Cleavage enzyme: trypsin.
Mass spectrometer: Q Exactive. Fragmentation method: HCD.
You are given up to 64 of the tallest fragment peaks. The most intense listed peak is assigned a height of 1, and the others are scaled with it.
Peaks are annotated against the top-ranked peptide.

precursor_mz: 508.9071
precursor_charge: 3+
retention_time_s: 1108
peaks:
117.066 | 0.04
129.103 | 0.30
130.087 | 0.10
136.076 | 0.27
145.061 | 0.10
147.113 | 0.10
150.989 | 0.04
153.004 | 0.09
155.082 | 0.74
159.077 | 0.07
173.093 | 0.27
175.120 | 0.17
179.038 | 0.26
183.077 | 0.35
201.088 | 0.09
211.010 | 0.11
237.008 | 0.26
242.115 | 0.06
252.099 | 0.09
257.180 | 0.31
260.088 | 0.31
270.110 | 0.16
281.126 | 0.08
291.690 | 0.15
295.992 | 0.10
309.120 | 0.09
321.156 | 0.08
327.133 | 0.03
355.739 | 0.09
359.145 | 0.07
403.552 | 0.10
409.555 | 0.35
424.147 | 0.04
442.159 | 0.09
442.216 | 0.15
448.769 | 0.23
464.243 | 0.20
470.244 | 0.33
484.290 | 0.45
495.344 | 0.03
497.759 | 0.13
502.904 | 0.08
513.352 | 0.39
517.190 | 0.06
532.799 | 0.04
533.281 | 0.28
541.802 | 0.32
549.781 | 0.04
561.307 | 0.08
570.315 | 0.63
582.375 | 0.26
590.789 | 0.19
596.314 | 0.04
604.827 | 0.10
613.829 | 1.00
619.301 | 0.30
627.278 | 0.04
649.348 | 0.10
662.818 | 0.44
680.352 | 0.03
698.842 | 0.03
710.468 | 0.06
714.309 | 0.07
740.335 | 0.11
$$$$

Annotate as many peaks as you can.
117.066 is internal-SG-CO | 129.103 is y1-H2O | 130.087 is y1-NH3 | 145.061 is internal-SG | 147.113 is y1 | 159.077 is internal-AS | 173.093 is a2 | 183.077 is b2-H2O | 201.088 is b2 | 257.180 is y4++ | 260.088 is internal-SGD | 270.110 is b3-H2O | 291.690 is y5-H3PO4++ | 327.133 is b4-H2O | 355.739 is y6-H3PO4++ | 442.159 is b5-H2O | 442.216 is y12+++ | 448.769 is y8-H3PO4++ | 484.290 is y9-H3PO4++ | 495.344 is y4-H2O | 497.759 is y8++ | 502.904 is prec-H2O+++ | 513.352 is y4 | 533.281 is y9++ | 541.802 is y10-H3PO4++ | 570.315 is y11-H3PO4++ | 582.375 is y5-H3PO4 | 590.789 is y10++ | 613.829 is y12-H3PO4++ | 619.301 is y11++ | 649.348 is y13-H3PO4++ | 662.818 is y12++ | 680.352 is y5 | 710.468 is y6-H3PO4

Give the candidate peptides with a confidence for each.
EASGDAGEKS[Phospho]PRLK
How sure: 99%